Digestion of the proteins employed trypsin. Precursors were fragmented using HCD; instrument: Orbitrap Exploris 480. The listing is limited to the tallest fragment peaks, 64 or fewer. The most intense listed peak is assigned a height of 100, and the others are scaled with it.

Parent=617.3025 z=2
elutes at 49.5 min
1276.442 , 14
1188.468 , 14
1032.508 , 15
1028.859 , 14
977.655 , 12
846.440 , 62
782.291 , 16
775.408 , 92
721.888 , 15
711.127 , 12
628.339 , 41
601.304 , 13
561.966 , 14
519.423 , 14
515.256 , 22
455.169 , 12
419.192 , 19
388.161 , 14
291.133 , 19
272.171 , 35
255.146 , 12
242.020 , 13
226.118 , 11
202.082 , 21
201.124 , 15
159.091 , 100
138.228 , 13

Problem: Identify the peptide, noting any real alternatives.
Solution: SNWAFLNEPR
How sure: very high

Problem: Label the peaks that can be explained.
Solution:
- 272.171: y(2)
- 515.256: y(4)
- 628.339: y(5)
- 775.408: y(6)
- 846.440: y(7)
- 202.082: b(2)
- 388.161: b(3)
- 255.146: y(2)-NH3
- 159.091: imm. W